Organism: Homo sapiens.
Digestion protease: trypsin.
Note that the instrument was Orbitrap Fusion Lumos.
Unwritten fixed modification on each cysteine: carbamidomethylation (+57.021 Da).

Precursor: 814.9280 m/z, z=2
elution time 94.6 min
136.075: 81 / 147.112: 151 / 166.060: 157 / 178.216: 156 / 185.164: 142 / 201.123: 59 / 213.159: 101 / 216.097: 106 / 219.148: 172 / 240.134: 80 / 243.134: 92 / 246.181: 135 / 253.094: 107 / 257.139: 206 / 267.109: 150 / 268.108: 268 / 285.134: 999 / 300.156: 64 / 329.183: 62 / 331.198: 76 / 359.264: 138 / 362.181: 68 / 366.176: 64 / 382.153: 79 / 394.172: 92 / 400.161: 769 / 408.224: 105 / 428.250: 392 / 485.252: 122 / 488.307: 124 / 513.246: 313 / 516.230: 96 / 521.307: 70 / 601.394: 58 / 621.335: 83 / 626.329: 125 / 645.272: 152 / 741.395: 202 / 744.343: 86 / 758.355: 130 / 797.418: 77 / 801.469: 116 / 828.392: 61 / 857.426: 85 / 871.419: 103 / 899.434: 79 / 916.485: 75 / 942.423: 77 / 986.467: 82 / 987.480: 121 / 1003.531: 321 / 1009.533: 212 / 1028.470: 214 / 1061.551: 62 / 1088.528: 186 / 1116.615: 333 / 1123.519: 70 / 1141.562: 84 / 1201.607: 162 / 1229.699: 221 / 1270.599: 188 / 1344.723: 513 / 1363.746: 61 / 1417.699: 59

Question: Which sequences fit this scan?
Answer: FHDIISDAEIEIVK
How sure: 0.99

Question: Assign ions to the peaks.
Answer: 147.112: y1, 185.164: internal-IV-CO, 201.123: internal-IS, 213.159: internal-IV, 243.134: internal-EI, 246.181: y2, 253.094: internal-HD, 257.139: a2, 285.134: b2, 359.264: y3, 366.176: internal-HDI, 382.153: b3-H2O, 400.161: b3, 485.252: a4, 488.307: y4, 513.246: b4, 601.394: y5, 626.329: b5, 741.395: y13++, 801.469: y7, 828.392: b7, 899.434: b8, 1003.531: y9, 1028.470: b9, 1116.615: y10, 1141.562: b10, 1229.699: y11, 1270.599: b11, 1344.723: y12